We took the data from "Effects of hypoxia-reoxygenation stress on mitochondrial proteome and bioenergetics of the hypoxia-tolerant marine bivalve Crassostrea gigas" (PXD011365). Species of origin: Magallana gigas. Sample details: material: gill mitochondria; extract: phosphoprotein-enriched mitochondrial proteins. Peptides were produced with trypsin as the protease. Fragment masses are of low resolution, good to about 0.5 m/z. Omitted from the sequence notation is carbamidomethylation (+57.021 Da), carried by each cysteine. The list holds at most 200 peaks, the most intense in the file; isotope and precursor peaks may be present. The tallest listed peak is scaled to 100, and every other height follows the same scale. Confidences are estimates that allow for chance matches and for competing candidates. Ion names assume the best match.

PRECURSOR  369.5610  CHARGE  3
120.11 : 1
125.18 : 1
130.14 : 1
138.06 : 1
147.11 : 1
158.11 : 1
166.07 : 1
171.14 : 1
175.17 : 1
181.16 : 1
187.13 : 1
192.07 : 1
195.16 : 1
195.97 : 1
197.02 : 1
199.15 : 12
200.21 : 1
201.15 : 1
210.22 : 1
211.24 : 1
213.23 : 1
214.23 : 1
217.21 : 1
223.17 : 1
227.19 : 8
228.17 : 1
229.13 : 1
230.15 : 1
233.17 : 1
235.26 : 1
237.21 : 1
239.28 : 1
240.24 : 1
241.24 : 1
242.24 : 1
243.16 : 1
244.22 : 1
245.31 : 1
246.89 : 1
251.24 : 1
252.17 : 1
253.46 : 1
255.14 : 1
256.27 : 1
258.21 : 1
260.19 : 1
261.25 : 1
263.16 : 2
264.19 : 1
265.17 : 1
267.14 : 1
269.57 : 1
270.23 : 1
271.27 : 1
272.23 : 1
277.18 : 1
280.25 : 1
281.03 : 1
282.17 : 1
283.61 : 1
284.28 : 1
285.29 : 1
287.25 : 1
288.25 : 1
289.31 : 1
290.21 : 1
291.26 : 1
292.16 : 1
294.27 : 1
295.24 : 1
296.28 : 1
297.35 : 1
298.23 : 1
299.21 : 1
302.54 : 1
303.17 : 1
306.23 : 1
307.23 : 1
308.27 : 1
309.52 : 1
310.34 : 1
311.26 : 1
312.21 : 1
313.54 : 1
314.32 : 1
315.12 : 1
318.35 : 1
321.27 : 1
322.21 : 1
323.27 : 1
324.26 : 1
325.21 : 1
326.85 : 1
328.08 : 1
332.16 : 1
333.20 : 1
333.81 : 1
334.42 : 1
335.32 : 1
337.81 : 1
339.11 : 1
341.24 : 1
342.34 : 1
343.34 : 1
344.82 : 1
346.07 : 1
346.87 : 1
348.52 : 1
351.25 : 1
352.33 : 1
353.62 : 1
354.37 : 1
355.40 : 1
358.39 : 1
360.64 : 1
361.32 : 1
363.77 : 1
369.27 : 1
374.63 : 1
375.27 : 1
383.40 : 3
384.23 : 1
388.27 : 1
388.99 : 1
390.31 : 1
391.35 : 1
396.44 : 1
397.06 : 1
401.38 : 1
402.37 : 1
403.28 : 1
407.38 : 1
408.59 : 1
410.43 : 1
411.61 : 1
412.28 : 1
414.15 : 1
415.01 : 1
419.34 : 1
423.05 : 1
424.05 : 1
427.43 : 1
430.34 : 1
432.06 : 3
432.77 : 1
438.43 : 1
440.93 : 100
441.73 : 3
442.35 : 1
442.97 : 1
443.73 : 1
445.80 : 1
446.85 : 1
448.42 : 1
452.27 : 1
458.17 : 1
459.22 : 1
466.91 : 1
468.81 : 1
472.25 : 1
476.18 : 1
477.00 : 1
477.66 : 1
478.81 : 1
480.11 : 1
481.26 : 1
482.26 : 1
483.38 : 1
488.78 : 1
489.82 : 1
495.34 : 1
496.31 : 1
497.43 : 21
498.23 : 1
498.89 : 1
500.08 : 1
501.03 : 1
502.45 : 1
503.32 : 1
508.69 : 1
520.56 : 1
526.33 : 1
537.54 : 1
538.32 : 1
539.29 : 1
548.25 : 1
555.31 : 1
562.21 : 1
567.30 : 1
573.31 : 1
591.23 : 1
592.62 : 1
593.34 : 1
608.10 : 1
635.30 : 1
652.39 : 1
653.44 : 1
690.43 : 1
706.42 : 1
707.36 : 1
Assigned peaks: y7++ at 440.93 | y8++ +L at 497.43 | b2 +LL at 227.19 | y7-H2O++ at 432.06 | a2 at 199.15
Peptide call: LLDLNHIIR [99%]
PTMs: none; Molecular formula: C50H87N15O13; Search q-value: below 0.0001; Observed mass: 1105.661 Da; Stretches of unproven order: D3-R9